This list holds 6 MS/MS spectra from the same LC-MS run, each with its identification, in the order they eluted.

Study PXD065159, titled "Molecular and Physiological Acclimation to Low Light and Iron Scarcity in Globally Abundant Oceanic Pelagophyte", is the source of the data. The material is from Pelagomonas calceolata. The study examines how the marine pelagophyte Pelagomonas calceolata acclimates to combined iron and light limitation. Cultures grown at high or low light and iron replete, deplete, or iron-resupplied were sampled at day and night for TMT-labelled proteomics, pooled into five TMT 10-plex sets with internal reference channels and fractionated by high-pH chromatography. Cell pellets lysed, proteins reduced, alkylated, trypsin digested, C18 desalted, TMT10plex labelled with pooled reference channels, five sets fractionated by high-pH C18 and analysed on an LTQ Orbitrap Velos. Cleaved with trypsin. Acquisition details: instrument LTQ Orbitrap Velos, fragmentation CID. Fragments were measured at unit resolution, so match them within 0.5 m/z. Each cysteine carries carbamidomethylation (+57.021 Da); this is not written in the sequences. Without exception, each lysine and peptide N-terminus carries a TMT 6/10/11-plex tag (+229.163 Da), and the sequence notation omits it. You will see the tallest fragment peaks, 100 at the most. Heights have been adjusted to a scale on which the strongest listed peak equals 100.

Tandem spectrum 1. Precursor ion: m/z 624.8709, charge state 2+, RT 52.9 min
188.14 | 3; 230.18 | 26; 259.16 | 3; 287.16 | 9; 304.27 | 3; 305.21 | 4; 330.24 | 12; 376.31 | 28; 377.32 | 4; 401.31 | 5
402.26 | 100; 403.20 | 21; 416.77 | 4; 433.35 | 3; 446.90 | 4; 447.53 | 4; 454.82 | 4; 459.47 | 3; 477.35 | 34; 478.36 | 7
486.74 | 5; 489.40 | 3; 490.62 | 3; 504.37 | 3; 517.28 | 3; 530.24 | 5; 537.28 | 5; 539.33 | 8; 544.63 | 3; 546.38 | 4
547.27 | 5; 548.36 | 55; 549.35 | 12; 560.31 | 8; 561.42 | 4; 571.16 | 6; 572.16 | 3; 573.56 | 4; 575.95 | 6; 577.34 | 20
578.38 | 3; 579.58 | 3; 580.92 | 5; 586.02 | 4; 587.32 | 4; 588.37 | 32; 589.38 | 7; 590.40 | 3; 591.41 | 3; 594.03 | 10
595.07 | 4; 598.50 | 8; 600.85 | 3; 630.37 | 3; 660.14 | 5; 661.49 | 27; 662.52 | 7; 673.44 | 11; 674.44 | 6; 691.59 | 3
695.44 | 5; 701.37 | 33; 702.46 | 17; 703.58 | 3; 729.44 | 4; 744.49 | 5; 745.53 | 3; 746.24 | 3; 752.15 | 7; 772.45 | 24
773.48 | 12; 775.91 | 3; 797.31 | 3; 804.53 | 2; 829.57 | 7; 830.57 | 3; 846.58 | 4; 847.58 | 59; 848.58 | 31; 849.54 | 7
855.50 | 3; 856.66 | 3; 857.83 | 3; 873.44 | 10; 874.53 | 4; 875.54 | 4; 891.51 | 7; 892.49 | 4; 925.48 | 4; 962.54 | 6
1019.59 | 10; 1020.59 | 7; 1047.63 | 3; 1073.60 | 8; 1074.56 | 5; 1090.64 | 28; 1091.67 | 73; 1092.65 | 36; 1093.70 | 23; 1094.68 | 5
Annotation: 376.31 is y_1 +K | 477.35 is y_2 +T | 548.36 is y_3 +A | 661.49 is y_4 +L | 847.58 is y_5 +W | 962.54 is y_6 +D | 287.16 is b_1 +G | 402.26 is b_2 +D | 588.37 is b_3 +W | 701.37 is b_4 +L | 772.45 is b_5 +A | 873.44 is b_6 +T | 829.57 is y_5-H2O | 855.50 is b_6-H2O | 259.16 is a_1 | 560.31 is a_3 | 673.44 is a_4 | 744.49 is a_5 | 377.32 is y_1 isotope | 403.20 is b_2 isotope | 478.36 is y_2 isotope | 549.35 is y_3 isotope | 589.38 is b_3 isotope | 662.52 is y_4 isotope | 702.46 is b_4 isotope | 773.48 is b_5 isotope | 848.58 is y_5 isotope | 874.53 is b_6 isotope
Matches:
1) GDWLATK | high
Formula: C52[13C]8H95N11[15N]2O15; Source protein: DUF305 domain-containing protein (PECAL_6P08780, A0A8J2SZT5); Measured neutral mass: 1247.727 Da

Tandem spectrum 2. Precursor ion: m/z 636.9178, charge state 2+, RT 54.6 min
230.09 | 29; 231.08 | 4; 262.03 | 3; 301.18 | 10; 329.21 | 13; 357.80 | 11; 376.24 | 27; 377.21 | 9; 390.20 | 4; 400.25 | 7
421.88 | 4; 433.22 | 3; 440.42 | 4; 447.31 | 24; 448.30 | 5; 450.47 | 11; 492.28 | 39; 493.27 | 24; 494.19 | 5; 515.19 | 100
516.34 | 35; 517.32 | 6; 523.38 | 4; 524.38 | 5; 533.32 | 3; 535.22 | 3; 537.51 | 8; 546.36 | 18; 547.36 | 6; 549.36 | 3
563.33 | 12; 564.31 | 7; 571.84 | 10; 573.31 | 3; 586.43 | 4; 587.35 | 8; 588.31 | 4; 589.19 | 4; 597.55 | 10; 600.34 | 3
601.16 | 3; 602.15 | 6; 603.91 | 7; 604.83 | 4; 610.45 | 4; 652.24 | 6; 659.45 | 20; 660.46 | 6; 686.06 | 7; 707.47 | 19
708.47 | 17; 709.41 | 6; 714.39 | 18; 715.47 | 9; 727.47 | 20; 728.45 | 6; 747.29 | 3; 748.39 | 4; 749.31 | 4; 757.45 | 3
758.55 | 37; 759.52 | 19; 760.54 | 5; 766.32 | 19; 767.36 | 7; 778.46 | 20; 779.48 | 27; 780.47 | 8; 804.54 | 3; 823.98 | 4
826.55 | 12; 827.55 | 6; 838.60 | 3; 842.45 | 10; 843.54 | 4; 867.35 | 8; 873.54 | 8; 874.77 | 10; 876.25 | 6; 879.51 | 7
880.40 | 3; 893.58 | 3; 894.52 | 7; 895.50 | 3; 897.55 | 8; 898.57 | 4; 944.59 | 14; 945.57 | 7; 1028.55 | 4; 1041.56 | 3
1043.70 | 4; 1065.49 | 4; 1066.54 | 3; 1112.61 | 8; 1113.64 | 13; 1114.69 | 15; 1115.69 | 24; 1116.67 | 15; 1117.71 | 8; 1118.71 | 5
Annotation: 376.24 is y_1 +K | 447.31 is y_2 +A | 546.36 is y_3 +V | 659.45 is y_4 +L | 758.55 is y_5 +V | 873.54 is y_6 +D | 944.59 is y_7 +A | 329.21 is b_1 +V | 400.25 is b_2 +A | 515.19 is b_3 +D | 727.47 is b_5 +VL | 826.55 is b_6 +V | 897.55 is b_7 +A | 879.51 is b_7-H2O | 301.18 is a_1 | 377.21 is y_1 isotope | 448.30 is y_2 isotope | 516.34 is b_3 isotope | 547.36 is y_3 isotope | 660.46 is y_4 isotope | 728.45 is b_5 isotope | 759.52 is y_5 isotope | 827.55 is b_6 isotope | 880.40 is b_7-H2O isotope | 898.57 is b_7 isotope | 945.57 is y_7 isotope
Matches:
1) VADVLVAK | high
Formula: C53[13C]8H107N11[15N]2O15; Source protein: C3H1-type domain-containing protein (PCAL00307_LOCUS19454, A0A7S4A5E1); Measured neutral mass: 1271.821 Da

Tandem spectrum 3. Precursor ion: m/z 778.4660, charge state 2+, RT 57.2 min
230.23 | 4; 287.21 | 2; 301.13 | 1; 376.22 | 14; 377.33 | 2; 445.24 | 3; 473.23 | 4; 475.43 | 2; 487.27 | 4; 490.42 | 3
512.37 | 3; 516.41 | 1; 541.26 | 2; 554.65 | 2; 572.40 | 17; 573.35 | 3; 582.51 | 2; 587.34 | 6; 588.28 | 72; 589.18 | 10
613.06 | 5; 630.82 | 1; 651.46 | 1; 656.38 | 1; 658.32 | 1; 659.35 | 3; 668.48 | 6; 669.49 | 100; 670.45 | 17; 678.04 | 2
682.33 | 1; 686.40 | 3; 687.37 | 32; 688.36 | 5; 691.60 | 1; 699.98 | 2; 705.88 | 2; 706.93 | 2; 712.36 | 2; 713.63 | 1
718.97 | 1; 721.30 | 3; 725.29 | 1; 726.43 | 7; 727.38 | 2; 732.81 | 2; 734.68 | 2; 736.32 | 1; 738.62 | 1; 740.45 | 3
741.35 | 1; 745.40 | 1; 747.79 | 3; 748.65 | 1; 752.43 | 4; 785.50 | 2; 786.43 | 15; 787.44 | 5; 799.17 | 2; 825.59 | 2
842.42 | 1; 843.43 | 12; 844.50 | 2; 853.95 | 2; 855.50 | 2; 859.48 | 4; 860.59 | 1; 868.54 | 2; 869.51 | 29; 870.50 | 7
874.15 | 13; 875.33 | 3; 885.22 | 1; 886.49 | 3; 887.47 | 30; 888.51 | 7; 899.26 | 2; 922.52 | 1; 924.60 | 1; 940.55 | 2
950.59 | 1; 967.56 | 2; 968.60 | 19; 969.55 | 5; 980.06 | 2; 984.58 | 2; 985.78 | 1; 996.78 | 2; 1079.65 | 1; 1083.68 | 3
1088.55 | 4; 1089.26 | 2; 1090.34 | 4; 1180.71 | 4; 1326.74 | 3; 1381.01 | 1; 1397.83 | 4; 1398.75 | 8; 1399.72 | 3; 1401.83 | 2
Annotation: 376.22 is y_1 +K | 572.40 is y_3 +PV | 669.49 is y_4 +P | 869.51 is y_6 +VT | 968.60 is y_7 +V | 1083.68 is y_8 +D | 287.21 is b_1 +G | 473.23 is b_2 +W | 588.28 is b_3 +D | 687.37 is b_4 +V | 786.43 is b_5 +V | 887.47 is b_6 +T | 984.58 is b_7 +P | 1180.71 is b_9 +PV | 752.43 is y_5-H2O | 445.24 is a_2 | 659.35 is a_4 | 859.48 is a_6 | 377.33 is y_1 isotope | 573.35 is y_3 isotope | 589.18 is b_3 isotope | 670.45 is y_4 isotope | 688.36 is b_4 isotope | 787.44 is b_5 isotope | 870.50 is y_6 isotope | 888.51 is b_6 isotope | 969.55 is y_7 isotope | 985.78 is b_7 isotope
Matches:
1) GWDVVTPPVK | high
Formula: C68[13C]8H120N14[15N]2O18; Source protein: DUF1499 domain-containing protein (PECAL_2P05770, A0A8J2WTE6); Measured neutral mass: 1554.917 Da

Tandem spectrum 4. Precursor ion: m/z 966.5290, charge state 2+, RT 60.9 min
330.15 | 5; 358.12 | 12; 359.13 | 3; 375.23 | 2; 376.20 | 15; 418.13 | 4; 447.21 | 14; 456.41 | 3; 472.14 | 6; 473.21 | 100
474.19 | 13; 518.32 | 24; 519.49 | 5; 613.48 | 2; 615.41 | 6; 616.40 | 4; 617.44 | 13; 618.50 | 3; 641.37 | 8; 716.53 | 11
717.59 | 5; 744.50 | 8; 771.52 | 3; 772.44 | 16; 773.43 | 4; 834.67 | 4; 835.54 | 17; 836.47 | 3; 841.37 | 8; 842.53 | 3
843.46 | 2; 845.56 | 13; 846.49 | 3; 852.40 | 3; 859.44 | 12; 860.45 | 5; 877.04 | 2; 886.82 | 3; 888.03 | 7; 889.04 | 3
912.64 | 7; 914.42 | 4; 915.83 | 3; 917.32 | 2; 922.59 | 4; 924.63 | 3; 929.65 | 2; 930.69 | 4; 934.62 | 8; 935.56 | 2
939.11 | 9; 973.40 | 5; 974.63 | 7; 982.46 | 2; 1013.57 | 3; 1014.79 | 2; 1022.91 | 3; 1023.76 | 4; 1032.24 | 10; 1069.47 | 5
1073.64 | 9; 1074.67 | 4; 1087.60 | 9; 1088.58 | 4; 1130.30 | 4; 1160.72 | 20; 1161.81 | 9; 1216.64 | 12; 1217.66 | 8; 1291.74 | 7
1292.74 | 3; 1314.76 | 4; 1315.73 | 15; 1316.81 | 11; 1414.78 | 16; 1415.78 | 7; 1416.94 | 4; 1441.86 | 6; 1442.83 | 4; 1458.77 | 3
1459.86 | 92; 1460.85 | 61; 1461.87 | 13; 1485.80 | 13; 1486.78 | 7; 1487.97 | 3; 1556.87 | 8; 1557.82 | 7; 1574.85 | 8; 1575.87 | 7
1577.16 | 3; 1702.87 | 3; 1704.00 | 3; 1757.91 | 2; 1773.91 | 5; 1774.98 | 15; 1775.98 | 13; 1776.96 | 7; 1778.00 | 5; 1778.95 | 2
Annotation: 376.20 is y_1 +K | 447.21 is y_2 +A | 518.32 is y_3 +A | 617.44 is y_4 +V | 716.53 is y_5 +V | 845.56 is y_6 +E | 974.63 is y_7 +E | 1073.64 is y_8 +V | 1160.72 is y_9 +S | 1291.74 is y_10 +M | 1459.86 is y_12 +PA | 1574.85 is y_13 +D | 358.12 is b_1 +Q | 473.21 is b_2 +D | 641.37 is b_4 +PA | 772.44 is b_5 +M | 859.44 is b_6 +S | 1087.60 is b_8 +VE | 1216.64 is b_9 +E | 1315.73 is b_10 +V | 1414.78 is b_11 +V | 1485.80 is b_12 +A | 1441.86 is y_12-H2O | 456.41 is b_2-NH3 | 841.37 is b_6-H2O | 1069.47 is b_8-H2O | 613.48 is a_4 | 744.50 is a_5 | 1556.87 is b_13 or y_13-H2O | 359.13 is b_1 isotope | 474.19 is b_2 isotope | 519.49 is y_3 isotope | 618.50 is y_4 isotope | 717.59 is y_5 isotope | 773.43 is b_5 isotope | 846.49 is y_6 isotope | 860.45 is b_6 isotope | 1074.67 is y_8 isotope | 1088.58 is b_8 isotope | 1161.81 is y_9 isotope | 1217.66 is b_9 isotope | 1292.74 is y_10 isotope | 1316.81 is b_10 isotope | 1415.78 is b_11 isotope | 1460.85 is y_12 isotope | 1486.78 is b_12 isotope | 1575.87 is y_13 isotope
Matches:
1) QDPAMSVEEVVAAK | high
Formula: C78[13C]8H144N18[15N]2O27S; Source protein: Uncharacterized protein (PECAL_1P07800, A0A8J2WRJ2); Measured neutral mass: 1931.043 Da

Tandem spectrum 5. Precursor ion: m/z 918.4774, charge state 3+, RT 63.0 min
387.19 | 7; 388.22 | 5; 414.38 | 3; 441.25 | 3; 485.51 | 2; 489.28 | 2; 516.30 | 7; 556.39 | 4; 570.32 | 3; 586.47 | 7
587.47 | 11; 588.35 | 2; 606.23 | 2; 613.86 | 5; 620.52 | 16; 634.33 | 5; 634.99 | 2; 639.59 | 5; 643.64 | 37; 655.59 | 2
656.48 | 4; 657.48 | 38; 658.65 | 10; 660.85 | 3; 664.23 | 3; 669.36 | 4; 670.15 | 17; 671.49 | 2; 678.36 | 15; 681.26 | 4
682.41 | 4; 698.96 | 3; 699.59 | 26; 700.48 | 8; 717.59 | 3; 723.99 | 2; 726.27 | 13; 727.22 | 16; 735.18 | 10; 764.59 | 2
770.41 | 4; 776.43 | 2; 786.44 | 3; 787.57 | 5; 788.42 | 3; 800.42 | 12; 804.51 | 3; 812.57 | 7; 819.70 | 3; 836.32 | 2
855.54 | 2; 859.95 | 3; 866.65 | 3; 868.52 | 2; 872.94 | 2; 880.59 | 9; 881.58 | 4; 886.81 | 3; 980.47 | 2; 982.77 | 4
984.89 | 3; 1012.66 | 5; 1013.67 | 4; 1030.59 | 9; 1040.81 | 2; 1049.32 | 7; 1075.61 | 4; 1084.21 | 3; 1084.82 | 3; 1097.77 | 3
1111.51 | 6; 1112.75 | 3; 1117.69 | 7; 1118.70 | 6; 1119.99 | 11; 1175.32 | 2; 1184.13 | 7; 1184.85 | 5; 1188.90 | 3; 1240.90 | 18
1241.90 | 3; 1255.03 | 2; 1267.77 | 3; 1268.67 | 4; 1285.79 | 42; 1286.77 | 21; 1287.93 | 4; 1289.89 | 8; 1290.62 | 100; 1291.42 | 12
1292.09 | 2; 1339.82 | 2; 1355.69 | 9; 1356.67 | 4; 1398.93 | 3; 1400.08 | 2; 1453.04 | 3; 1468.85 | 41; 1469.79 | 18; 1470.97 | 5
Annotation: 587.47 is y_5 | 787.57 is y_7 +SL | 1030.59 is y_9 +QD | 1117.69 is y_10 +S | 1285.79 is y_12 +PA | 643.64 is y_12²⁺ | 764.59 is y_14²⁺ +EL | 414.38 is b_2 +LA | 485.51 is b_3 +A | 586.47 is b_4 +T | 657.48 is b_5 +A | 868.52 is b_7 +PN | 1097.77 is b_9 +ND | 1355.69 is b_11 +EE | 678.36 is b_11²⁺ | 1468.85 is b_12 +L | 735.18 is b_12²⁺ | 1119.99 is b_20²⁺ | 1184.13 is b_21²⁺ +E | 1240.90 is b_22²⁺ +L | 1290.62 is b_23²⁺ +V | 588.35 is y_5 isotope | 658.65 is b_5 isotope | 788.42 is y_7 isotope | 1118.70 is y_10 isotope | 1286.77 is y_12 isotope | 1356.67 is b_11 isotope | 1469.79 is b_12 isotope
Matches:
1) LAATAPNNDEELPASQDSLAELVR | high
Formula: C114[13C]4H194N31[15N]O43; Measured neutral mass: 2752.410 Da

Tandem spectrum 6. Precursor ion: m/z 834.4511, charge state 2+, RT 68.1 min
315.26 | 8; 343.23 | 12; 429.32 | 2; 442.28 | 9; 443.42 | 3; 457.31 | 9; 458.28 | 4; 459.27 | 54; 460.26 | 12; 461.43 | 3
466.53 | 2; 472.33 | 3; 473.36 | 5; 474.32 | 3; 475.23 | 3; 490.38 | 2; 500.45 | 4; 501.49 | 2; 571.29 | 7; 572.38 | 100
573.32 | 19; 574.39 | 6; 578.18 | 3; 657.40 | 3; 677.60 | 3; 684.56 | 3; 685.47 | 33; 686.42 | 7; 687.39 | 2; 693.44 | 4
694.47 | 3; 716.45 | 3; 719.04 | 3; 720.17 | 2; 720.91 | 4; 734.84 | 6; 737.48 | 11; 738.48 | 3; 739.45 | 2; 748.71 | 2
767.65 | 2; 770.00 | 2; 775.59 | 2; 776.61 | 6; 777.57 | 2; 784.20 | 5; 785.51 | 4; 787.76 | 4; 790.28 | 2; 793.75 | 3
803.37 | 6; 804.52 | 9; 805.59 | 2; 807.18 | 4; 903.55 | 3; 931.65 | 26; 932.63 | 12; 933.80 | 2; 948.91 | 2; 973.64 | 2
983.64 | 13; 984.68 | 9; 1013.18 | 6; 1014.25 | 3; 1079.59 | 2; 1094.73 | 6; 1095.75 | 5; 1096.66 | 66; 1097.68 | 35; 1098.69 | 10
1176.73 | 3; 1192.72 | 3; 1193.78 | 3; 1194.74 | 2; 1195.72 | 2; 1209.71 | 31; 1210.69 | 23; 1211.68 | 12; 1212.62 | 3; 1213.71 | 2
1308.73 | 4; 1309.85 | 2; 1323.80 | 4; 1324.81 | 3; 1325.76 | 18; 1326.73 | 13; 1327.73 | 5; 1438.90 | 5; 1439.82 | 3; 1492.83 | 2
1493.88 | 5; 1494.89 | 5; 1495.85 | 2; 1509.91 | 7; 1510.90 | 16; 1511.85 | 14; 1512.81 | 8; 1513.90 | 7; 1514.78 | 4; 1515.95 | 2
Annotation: 459.27 is y_4 | 574.39 is y_5 +D | 737.48 is y_6 +Y | 983.64 is y_8 +FV | 1096.66 is y_9 +L | 1211.68 is y_10 +D | 1325.76 is y_11 +N | 343.23 is b_1 +I | 457.31 is b_2 +N | 572.38 is b_3 +D | 685.47 is b_4 +L | 931.65 is b_6 +FV | 1094.73 is b_7 +Y | 1209.71 is b_8 +D | 1323.80 is b_9 +N | 1493.88 is b_11 +LG | 442.28 is y_4-NH3 | 1079.59 is y_9-NH3 | 1308.73 is y_11-NH3 | 1192.72 is b_8-NH3 | 315.26 is a_1 | 429.32 is a_2 | 657.40 is a_4 | 804.52 is a_5 | 443.42 is y_4-NH3 isotope | 460.26 is y_4 isotope | 573.32 is b_3 isotope | 686.42 is b_4 isotope | 738.48 is y_6 isotope | 932.63 is b_6 isotope | 984.68 is y_8 isotope | 1097.68 is y_9 isotope | 1210.69 is b_8 isotope | 1212.62 is y_10 isotope | 1309.85 is y_11-NH3 isotope | 1324.81 is b_9 isotope | 1326.73 is y_11 isotope | 1494.89 is b_11 isotope
Matches:
1) INDLFVYDNLGR | high
Formula: C73[13C]4H119N18[15N]O22; Source protein: Tr-type G domain-containing protein (PECAL_3P10250, A0A8J2WJI0); Measured neutral mass: 1666.888 Da